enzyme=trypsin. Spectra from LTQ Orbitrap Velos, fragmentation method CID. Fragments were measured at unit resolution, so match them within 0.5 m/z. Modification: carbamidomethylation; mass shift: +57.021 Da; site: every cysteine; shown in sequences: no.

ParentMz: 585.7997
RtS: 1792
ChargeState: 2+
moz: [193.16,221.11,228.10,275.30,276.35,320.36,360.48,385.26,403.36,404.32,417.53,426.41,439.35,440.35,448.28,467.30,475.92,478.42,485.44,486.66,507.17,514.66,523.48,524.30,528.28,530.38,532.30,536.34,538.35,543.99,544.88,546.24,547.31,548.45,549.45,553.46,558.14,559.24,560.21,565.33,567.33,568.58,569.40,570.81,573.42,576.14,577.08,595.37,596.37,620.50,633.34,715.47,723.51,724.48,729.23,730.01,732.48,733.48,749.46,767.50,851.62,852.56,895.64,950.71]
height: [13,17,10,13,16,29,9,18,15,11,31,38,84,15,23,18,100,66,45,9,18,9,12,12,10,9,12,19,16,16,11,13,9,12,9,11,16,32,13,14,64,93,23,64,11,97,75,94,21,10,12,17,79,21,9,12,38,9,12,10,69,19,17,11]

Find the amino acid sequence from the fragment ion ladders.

The 2+ precursor ion, m/z 585.7997, has neutral mass 1169.585 Da.

y series, read from the C-terminus, beginning at water plus a proton (19.018):
y2 276.35: +257.33 = perhaps A + W, or C(+57.02) + P, or E + K/Q, or R + T (order unknown)
y3 439.35: +163.00 = Y
y4 538.35: +99.00 = V
y5 595.37: +57.02 = G
y6 723.51: +128.14 = K/Q
y7 851.62: +128.11 = K/Q
y8 950.71: +99.09 = V
Final y -> MH+: 219.88 = perhaps G + Y (order unknown)

b ladder as read from the N-terminus, with a proton (1.007) as the base:
b2 221.11: +220.10 = perhaps G + Y (order unknown)
b3 320.36: +99.25 = V
b4 448.28: +127.92 = K/Q
b6 633.34: +185.06 = perhaps A + N, or G + K/Q (order unknown)
b7 732.48: +99.14 = V
b8 895.64: +163.16 = Y
From the final b ion to the whole peptide (MH+ minus water): 256.94 = perhaps A + W, or C(+57.02) + P, or E + K/Q, or R + T (order unknown)

Combined: <gap 220.10>V(K/Q)(K/Q)GVY<gap 257.33>. These steps give only the mass of each gap.

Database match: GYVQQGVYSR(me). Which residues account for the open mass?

GY accounts for the 220.10 gap (calc. 220.085).
SR(me) accounts for the 257.33 gap (calc. 257.149).
Calculated mass 1169.583 Da; observed 1169.585 Da.

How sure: 0.99
Annotated peaks: 193.16 a2; 221.11 b2; 276.35 y2; 320.36 b3; 426.41 y7++; 439.35 y3; 440.35 y3 iso1; 448.28 b4; 475.92 y8++; 538.35 y4; 595.37 y5; 596.37 y5 iso1; 633.34 b6; 715.47 b7-NH3; 723.51 y6; 724.48 y6 iso1; 732.48 b7; 733.48 b7 iso1; 851.62 y7; 852.56 y7 iso1; 895.64 b8; 950.71 y8